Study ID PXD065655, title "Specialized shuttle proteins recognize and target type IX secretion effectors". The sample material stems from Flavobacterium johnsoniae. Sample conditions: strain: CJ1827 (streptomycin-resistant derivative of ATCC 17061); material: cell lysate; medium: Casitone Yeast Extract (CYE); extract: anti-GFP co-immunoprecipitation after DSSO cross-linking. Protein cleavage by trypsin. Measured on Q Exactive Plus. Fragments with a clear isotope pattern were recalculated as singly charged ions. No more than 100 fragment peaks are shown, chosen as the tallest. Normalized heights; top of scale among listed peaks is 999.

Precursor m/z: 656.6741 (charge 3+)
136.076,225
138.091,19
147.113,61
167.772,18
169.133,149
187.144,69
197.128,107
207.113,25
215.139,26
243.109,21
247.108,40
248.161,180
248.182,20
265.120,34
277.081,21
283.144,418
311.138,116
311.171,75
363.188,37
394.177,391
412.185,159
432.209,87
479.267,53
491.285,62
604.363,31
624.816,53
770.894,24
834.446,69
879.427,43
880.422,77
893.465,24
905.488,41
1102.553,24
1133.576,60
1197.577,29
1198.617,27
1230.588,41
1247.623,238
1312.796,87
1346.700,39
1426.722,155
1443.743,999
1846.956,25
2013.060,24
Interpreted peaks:
- 147.113: y1
- 248.161: y2
- 363.188: y3
- 491.285: y4
- 604.363: y5
- 834.446: y7
- 905.488: y8
- 1133.576: y11
- 1247.623: y12
- 1346.700: y13
- 1443.743: y14
- 311.138: b2
- 412.185: b3
- 1230.588: y12-NH3
- 1426.722: y14-NH3
- 394.177: b3-H2O
- 283.144: a2
- 169.133: internal PV-CO
- 187.144: internal TI-CO
- 197.128: internal PV
- 215.139: internal TI
- 243.109: internal GNA
- 247.108: internal YT-H2O
- 265.120: internal YT
- 311.171: internal PVN
- 136.076: imm Y
Peptide matches:
1) FYTIPVNGGNATEIKDTK (99%)
Modifications: none
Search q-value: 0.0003
Species: Flavobacterium johnsoniae